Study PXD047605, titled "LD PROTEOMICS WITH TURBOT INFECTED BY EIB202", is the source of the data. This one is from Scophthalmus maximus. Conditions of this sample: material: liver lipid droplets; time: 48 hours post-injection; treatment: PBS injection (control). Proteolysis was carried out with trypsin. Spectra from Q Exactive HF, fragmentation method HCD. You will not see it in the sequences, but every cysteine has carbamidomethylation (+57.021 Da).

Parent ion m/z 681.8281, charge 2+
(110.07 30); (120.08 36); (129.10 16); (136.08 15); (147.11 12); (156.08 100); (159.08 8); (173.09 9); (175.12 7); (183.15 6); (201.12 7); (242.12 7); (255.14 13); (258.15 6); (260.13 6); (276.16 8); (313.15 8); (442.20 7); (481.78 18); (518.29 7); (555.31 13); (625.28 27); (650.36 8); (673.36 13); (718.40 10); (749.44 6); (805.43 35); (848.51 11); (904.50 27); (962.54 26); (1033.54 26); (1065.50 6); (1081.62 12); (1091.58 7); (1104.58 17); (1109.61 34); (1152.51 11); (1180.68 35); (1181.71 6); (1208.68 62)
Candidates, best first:
- LPSDLDDMSIEK	0.90
Mass error: +2.3 ppm
Intensity explained: 12%
Bonds covered: 4 of 11
Measured neutral mass: 1361.642 Da
Annotation: [(147.11, "y1"), (276.16, "y2"), (1152.51, "y10"), (625.28, "y11++"), (129.10, "y1-H2O"), (258.15, "y2-H2O"), (183.15, "a2")]
Likely interfering peptide: TGTAEVSSILEEK/2 at m/z 682.35, with b2 159.08, b3 260.13, y4 518.29, y6 718.40, y7 805.43, y8 904.50, y9 1033.54, y10 1104.58